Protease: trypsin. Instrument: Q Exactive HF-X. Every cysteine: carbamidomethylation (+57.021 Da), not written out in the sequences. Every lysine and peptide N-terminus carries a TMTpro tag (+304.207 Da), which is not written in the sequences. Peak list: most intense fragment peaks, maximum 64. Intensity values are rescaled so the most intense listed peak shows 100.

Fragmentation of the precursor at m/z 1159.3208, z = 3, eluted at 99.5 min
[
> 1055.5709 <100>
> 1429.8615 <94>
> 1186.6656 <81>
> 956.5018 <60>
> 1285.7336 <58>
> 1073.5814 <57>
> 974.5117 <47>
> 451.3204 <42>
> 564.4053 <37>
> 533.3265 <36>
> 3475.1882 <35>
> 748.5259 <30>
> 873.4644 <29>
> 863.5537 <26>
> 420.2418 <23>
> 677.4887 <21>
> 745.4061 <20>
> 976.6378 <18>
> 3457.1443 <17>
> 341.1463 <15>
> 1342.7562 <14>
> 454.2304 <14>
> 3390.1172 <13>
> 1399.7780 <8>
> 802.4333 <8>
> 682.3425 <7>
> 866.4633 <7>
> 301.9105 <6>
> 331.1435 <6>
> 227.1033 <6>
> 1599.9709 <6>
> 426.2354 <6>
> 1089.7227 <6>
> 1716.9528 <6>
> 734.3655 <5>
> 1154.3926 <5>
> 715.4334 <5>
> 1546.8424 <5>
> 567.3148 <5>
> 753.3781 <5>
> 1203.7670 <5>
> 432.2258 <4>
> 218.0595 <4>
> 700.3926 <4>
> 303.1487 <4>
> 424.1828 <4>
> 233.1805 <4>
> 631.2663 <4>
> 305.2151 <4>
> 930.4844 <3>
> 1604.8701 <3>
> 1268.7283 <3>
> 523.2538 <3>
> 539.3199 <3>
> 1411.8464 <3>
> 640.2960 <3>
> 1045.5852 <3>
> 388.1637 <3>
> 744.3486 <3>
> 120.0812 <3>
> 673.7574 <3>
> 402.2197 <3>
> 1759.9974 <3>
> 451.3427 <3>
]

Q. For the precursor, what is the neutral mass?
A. Neutral mass: 3474.941 Da; formula: (m/z − 1.00728) × 3.

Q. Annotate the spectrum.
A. 451.3204 y1 +K, 564.4053 y2 +L, 677.4887 y3 +L, 748.5259 y4 +A, 863.5537 y5 +D, 976.6378 y6 +I, 1089.7227 y7 +L, 1203.7670 y8 +N, 1429.8615 y10 +PE, 715.4334 y10(2+), 1599.9709 y12 +GI, 1759.9974 y13 +C, 420.2418 b1 +D, 533.3265 b2 +I, 745.4061 b4 +PD, 802.4333 b5 +G, 873.4644 b6 +A, 974.5117 b7 +T, 1073.5814 b8 +V, 1186.6656 b9 +L, 1285.7336 b10 +V, 1342.7562 b11 +G, 1399.7780 b12 +G, 1546.8424 b13 +F, 1716.9528 b15 +GL, 1411.8464 y10-H2O, 956.5018 b7-H2O, 1055.5709 b8-H2O, 1045.5852 a8, 218.0595 int CG, 227.1033 int PE, 331.1435 int GLC, 341.1463 int PEN, 388.1637 int GLCG, 454.2304 int IPEN, 567.3148 int PENLI, 682.3425 int PENLID, 120.0812 immonium F, 305.2151 tag ion

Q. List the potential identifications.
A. DIPDGATVLVGGFGLCGIPENLIDALLK
Match confidence: confident, 99%
Competing matches: none in contention

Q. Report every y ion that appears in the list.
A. y1, y2, y3, y4, y5, y6, y7, y8, y10, y12 and y13.